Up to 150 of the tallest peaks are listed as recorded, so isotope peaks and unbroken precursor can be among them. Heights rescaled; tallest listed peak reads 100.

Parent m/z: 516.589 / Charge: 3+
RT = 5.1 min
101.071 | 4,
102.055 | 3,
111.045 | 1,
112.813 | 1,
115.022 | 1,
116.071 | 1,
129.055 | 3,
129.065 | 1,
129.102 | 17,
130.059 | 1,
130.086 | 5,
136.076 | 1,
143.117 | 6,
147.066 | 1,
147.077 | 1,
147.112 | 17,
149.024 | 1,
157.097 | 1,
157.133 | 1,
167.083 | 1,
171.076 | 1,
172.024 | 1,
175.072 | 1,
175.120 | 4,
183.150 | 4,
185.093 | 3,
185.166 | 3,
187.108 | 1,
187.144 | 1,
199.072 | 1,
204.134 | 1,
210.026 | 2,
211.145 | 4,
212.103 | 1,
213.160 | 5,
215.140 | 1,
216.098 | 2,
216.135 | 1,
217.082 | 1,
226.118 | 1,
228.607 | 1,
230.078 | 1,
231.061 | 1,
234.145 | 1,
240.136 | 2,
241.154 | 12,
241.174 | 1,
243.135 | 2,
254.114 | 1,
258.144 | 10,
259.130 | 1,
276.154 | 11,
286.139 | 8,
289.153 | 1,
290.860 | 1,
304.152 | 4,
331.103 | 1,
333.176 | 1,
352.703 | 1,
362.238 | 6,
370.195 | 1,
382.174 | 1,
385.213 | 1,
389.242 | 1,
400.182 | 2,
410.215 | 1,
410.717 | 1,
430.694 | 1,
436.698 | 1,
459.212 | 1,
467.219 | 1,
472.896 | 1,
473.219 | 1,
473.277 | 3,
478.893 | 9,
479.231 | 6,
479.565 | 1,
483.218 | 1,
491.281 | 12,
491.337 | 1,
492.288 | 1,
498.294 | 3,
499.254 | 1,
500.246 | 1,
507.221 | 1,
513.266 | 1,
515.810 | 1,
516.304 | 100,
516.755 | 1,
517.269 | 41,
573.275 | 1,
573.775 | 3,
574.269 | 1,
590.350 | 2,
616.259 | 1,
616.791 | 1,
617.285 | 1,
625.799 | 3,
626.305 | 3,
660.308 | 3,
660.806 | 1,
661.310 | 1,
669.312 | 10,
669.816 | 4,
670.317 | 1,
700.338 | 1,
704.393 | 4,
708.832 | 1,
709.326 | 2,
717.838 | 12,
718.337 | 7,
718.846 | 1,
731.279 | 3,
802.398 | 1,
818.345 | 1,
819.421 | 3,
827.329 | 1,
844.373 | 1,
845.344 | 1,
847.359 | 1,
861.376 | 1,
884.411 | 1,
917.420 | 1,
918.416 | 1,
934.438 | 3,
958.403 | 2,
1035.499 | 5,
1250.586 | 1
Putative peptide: LPSSQTDDNVESKK (confidence 99%)
Modified residues: none
Molecular formula: C63H106N18O27
Monoisotopic mass: 1546.7475 Da
Matched intensity: 42%
Protein: Protein disulfide-isomerase 2 (pdi2, Q54EN4)
Organism: Dictyostelium discoideum
Measured neutral mass: 1546.745 Da
Residues the ladder does not order: S12-K13
Annotated peaks: 101.07 Q immonium; 102.06 E immonium; 129.10 y1-H2O; 130.09 y1-NH3; 147.08 int(SS-CO); 147.11 y1; 157.10 int(PS-CO); 167.08 int(PS-H2O); 175.07 int(SS); 183.15 a2; 185.09 int(PS); 199.07 int(TD-H2O); 211.15 b2; 216.10 int(SQ); 216.14 int(SK); 217.08 int(TD); 230.08 int(DN); 231.06 int(DD); 352.70 y6^2; 362.24 y3; 385.21 b4; 400.18 int(PSSQ); 410.22 y7^2; 410.72 y7^2 iso1; 459.21 y8-NH3^2; 473.28 y4-H2O; 478.89 y13^3; 479.23 y13^3 iso1; 479.57 y13^3 iso2; 491.28 y4; 492.29 y4 iso1; 513.27 b5; 573.28 y10-H2O^2; 573.78 y10-NH3^2; 590.35 y5; 616.26 int(PSSQTD); 616.79 y11-H2O^2; 617.29 y11-NH3^2; 625.80 y11^2; 626.31 y11^2 iso1; 660.31 y12-H2O^2; 660.81 y12-H2O^2 iso1; 661.31 y12-H2O^2 iso2; 669.31 y12^2; 669.82 y12^2 iso1; 670.32 y12^2 iso2; 704.39 y6; 708.83 y13-H2O^2; 709.33 y13-NH3^2; 717.84 y13^2; 718.34 y13^2 iso1; 802.40 y7-NH3; 819.42 y7; 827.33 b8-NH3; 844.37 b8; 917.42 y8-NH3; 918.42 y8-NH3 iso1; 934.44 y8; 958.40 b9; 1035.50 y9; 1250.59 y11

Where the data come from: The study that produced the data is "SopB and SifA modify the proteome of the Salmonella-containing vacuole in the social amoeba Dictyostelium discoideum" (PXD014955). The study covers Dictyostelium discoideum and Salmonella enterica subsp. enterica serovar Typhimurium str. 14028S. Vacuole-enriched fractions run on NuPAGE 4-12% gel, each lane cut into 10 slices, reduced, alkylated, in-gel trypsin digestion, C18 desalting; nano-LC (EASY-nLC 1000, 15 cm C18, 30 min gradient) on Q Exactive Plus, DDA top-10 HCD. Recorded for this sample: fraction: gel slice 5. Digest: trypsin. Fragmentation method: HCD.